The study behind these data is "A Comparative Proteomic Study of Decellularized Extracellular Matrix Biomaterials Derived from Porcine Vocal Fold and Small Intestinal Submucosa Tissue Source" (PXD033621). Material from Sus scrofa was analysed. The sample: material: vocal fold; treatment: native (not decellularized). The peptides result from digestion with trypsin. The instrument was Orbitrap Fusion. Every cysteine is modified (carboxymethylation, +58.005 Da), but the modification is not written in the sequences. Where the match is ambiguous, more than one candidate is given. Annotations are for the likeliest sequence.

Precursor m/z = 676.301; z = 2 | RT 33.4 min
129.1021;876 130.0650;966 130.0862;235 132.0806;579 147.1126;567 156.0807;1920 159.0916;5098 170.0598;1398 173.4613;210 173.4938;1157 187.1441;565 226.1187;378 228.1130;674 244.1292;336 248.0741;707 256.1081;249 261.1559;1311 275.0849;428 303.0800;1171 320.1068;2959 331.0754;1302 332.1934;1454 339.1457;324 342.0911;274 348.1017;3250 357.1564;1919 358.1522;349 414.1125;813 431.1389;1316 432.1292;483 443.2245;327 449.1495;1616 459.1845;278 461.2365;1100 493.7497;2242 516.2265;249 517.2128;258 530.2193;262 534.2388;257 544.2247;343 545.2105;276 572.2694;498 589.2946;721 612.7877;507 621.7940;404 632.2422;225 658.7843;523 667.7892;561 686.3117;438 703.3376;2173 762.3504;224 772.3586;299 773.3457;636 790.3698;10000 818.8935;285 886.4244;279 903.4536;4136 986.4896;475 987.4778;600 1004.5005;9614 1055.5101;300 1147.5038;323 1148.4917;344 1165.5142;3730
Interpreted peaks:
y1-18	129.1021
y1-17	130.0862
y1	147.1126
imm. W	159.0916
y2-17	244.1292
y2	261.1559
a2	320.1068
y3	332.1934
b2	348.1017
b3-18	431.1389
y4-18	443.2245
b3	449.1495
internal-SNQE	459.1845
y4	461.2365
y9-18^2	493.7497
b4-18	544.2247
y5-17	572.2694
y5	589.2946
precursor-17^2	667.7892
y6-17	686.3117
y6	703.3376
y7-18	772.3586
y7-17	773.3457
y7	790.3698
y8-17	886.4244
y8	903.4536
y9-18	986.4896
y9-17	987.4778
y9	1004.5005
y10-18	1147.5038
y10-17	1148.4917
y10	1165.5142
Sequence: WCTISNQEANK - confident
Elemental formula: C56H86N16O21S
Calculated mass: 1350.5874 Da
Explained intensity: 75%
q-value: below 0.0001